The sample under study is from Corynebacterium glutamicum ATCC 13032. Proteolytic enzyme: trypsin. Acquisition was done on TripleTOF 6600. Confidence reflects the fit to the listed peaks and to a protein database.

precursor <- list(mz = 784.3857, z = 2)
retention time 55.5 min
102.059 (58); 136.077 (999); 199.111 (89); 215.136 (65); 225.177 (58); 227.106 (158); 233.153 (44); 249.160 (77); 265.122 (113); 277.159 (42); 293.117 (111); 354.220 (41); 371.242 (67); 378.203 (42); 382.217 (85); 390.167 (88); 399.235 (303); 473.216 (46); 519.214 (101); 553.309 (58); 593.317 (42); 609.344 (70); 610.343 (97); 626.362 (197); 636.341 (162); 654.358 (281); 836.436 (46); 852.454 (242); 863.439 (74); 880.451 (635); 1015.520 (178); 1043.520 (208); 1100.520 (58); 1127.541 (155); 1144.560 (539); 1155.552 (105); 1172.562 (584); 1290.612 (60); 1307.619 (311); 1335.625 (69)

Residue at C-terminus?
Threonine, symbol T.

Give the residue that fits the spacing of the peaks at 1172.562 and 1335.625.
A gap of 163.063 fits tyrosine (Y), residue mass 163.063.

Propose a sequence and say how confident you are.
* RLEPGTPEYEYLT | near certain, 99%

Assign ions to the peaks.
136.077 is imm Y, 233.153 is y2, 371.242 is a3, 378.203 is y3-H2O, 390.167 is internal PEY, 399.235 is b3, 519.214 is internal PEYE, 553.309 is b5, 626.362 is a6, 636.341 is b6-H2O, 654.358 is b6, 852.454 is a8, 880.451 is b8, 1015.520 is a9, 1043.520 is b9, 1144.560 is a10, 1172.562 is b10, 1335.625 is b11

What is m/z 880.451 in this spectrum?
The ion observed at m/z 880.451 is b8. It represents the first 8 residues (RLEPGTPE), charge 1+.